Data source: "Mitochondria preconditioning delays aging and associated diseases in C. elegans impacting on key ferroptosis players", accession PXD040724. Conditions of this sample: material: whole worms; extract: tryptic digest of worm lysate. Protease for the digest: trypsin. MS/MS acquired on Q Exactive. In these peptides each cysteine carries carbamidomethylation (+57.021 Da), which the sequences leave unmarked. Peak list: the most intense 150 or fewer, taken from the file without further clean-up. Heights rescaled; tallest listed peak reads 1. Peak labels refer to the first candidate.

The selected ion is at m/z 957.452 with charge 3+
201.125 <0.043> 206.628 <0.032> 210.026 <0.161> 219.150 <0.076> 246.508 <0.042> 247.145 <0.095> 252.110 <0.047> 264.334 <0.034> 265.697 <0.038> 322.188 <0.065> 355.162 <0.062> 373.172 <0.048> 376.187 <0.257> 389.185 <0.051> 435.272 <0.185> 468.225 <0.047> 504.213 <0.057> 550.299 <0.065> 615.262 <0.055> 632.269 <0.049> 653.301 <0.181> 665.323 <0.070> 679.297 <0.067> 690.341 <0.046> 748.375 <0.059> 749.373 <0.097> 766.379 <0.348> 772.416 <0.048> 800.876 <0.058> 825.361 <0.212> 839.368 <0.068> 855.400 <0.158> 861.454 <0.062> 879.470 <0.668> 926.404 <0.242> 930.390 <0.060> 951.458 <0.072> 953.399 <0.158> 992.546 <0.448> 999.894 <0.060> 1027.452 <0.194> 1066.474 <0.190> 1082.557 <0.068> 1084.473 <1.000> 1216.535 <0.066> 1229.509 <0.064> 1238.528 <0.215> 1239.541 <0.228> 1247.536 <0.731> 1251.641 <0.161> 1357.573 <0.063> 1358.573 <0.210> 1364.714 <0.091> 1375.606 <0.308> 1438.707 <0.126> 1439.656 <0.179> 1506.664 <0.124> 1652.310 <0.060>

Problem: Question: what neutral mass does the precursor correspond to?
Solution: By the relation M = (m/z − 1.00728) × 3, M is 2869.334 Da.

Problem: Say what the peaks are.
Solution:
435.272,y(3) +FLR
550.299,y(4) +D
665.323,y(5) +D
825.361,y(6) +C
926.404,y(7) +T
1027.452,y(8) +T
1084.473,y(9) +G
1247.536,y(10) +Y
1375.606,y(11) +Q
1506.664,y(12) +M
468.225,b(5)
653.301,b(7) +NA
766.379,b(8) +L
879.470,b(9) +L
992.546,b(10) +I
1251.641,b(13) +SN[Deamidated]G
1364.714,b(14) +L
748.375,b(15)^2+ +M
1066.474,y(9)-18
1229.509,y(10)-18
615.262,y(10)-18^2+
1357.573,y(11)-18
1358.573,y(11)-17
679.297,y(11)-18^2+
749.373,b(8)-17
861.454,b(9)-18
951.458,precursor-18^3+
201.125,internal IS
252.110,internal HN
373.172,internal ISN[Deamidated]G
376.187,internal DFL

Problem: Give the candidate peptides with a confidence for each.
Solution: TASAHNALLISN[Deamidated]GLMQYGTTCDDFLR
Conf.: 90%
Could also be: -

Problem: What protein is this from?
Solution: 26S proteasome non-ATPase regulatory subunit 1 (rpn-2, Q18115), residues 339 to 364.

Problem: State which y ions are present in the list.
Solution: y3, y4, y5, y6, y7, y8, y9, y10, y11 and y12.

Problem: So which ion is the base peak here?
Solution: m/z 1084.473 is due to y(9), that is, the last 9 residues (GTTCDDFLR), charge 1+.

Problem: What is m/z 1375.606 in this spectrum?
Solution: The identity of the m/z 1375.606 peak is y(11): the last 11 residues (QYGTTCDDFLR), charge 1+.